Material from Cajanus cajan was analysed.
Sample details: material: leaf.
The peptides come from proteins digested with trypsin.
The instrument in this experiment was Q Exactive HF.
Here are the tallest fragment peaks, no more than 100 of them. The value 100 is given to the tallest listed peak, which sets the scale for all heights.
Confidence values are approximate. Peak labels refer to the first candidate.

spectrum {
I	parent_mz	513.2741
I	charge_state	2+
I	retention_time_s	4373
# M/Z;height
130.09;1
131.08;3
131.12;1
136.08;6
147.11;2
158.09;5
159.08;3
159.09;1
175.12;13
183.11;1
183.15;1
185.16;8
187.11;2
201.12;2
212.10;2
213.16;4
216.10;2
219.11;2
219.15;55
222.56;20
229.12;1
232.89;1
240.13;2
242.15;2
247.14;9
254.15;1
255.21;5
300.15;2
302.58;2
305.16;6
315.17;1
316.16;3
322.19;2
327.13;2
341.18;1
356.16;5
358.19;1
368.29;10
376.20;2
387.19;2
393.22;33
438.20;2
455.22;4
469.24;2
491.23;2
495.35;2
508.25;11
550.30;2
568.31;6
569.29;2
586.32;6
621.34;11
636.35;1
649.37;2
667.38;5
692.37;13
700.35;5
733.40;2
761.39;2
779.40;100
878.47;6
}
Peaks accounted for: 779.40 = y7, 219.15 = a2, 393.22 = y3, 692.37 = y6, 175.12 = y1, 621.34 = y5, 508.25 = y4, 247.14 = b2, 878.47 = y8, 305.16 = y2-NH3, 158.09 = y1-NH3, 159.08 = internal SA, 316.16 = b3-H2O, 131.08 = internal SA-CO, 491.23 = y4-NH3, 761.39 = y7-H2O, 219.11 = internal AF, 300.15 = internal AID, 201.12 = internal ID-CO, 376.20 = y3-NH3, 387.19 = internal SAID, 322.19 = y2, 187.11 = internal VS, 229.12 = internal ID
Call: FVSAIDAFR, probability 99%
Modifications: none
Calculated monoisotopic mass: 1024.5342 Da
Precursor mass error: -0.5 ppm
Backbone bonds with an ion: 8 of 8
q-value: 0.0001
Organism: Cajanus cajan
Neutral mass: 1024.534 Da
Residues whose order the peaks leave open: none